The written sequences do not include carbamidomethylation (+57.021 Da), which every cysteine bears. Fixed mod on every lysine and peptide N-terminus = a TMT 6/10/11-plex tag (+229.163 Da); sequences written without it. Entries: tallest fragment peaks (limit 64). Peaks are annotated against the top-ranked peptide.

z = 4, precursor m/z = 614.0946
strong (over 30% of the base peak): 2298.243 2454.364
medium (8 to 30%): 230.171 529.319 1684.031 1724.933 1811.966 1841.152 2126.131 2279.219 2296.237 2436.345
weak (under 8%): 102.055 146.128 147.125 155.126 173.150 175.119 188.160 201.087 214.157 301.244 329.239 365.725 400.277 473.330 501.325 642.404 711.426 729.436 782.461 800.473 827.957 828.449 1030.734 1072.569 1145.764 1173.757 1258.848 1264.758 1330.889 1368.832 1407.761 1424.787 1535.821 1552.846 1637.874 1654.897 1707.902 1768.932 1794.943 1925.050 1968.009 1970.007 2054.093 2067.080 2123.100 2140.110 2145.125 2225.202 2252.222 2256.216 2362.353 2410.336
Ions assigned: y1 at 175.119 | y6 at 1264.758 | y7 at 1424.787 | y8 at 1552.846 | y10 at 1724.933 | y11 at 1811.966 | y12 at 1925.050 | y13 at 2054.093 | b1 at 329.239 | b2 at 400.277 | b3 at 529.319 | b4 at 642.404 | b5 at 729.436 | b6 at 800.473 | y4-NH3^2 at 365.725 | y7-NH3 at 1407.761 | y8-NH3 at 1535.821 | y10-NH3 at 1707.902 | y11-NH3 at 1794.943 | b5-H2O at 711.426 | b6-H2O at 782.461 | a1 at 301.244 | a3 at 501.325 | E immonium at 102.055 | intact tag at 230.171
Peptide: VAELSATQCCKNTKR
Estimated confidence: 99%
Competing matches: none
Mods: only the fixed ones
Chemical formula: C94[13C]12H184N27[15N]3O31S2
Monoisotopic mass: 2452.3499 Da
Precursor mass error: -0.2 ppm
Share of listed intensity explained: 32%
Protein match: DDB1- and CUL4-associated factor 8 (DCAF8, Q5TAQ9)
Protein positions: 264-278
Protein's organism: Homo sapiens
Measured neutral mass: 2452.349 Da
Order not fixed by the main ion series: C10-K14

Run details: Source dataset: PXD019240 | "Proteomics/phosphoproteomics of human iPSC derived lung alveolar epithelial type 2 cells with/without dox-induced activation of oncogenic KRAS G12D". Sample origin: Homo sapiens. The sample: strain: iPSC line with NKX2-1 GFP and SFTPC tdTomato reporters; material: iPSC-derived alveolar epithelial type 2 cells; genotype: doxycycline-inducible KRAS G12D in AAVS1; extract: whole proteome; tmt mix: doxycycline vs vehicle. Cleavage enzyme: trypsin. These spectra were measured on Q Exactive HF-X. Charge deconvolution was applied to those fragments whose charge was readable.